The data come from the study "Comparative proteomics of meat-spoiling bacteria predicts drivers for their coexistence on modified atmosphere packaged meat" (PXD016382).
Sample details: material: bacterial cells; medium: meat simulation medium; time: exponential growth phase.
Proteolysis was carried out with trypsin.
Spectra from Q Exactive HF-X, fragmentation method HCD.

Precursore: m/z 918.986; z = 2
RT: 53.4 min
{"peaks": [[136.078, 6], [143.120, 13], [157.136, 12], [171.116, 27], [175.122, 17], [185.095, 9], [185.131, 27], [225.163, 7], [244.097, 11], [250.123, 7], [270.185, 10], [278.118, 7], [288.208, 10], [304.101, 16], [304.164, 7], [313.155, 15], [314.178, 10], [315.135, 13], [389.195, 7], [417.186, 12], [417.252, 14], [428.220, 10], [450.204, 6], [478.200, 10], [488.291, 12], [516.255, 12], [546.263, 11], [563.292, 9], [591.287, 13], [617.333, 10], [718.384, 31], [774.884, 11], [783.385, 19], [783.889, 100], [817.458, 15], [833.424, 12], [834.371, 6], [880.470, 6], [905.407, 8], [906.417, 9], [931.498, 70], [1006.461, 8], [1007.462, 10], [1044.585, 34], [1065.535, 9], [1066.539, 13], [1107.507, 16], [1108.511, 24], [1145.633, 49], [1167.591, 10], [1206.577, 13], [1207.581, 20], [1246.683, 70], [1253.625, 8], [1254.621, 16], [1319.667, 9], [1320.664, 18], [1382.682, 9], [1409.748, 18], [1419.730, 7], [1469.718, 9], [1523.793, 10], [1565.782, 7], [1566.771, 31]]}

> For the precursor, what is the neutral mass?
In daltons, 1835.957, from (m/z − 1.00728) × 2.

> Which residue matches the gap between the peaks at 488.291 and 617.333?
The two peaks differ by 129.042; this matches glutamate (E), residue mass 129.043.

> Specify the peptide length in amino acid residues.
Residues: 16.

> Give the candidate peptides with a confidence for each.
  IAENYTTINVTEALER [99%]

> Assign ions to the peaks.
{"1246.683": "y_11", "931.498": "y_8", "1145.633": "y_10", "1044.585": "y_9", "718.384": "y_6", "185.131": "b_2", "1409.748": "y_12", "175.122": "y_1", "817.458": "y_7", "417.252": "y_3", "591.287": "b_5", "315.135": "internal AEN", "488.291": "y_4", "157.136": "a_2", "478.200": "internal AENY", "428.220": "b_4", "314.178": "b_3", "1523.793": "y_13", "617.333": "y_5", "563.292": "a_5", "304.164": "y_2", "136.078": "imm. Y"}
Looks chimeric with: GMDIVIVTTANTDEEAR (2+), giving b_3 304.101, b_4 417.186, b_5 516.255, y_7 834.371, y_8 905.407, y_9 1006.461, y_10 1107.507, y_11 1206.577, y_12 1319.667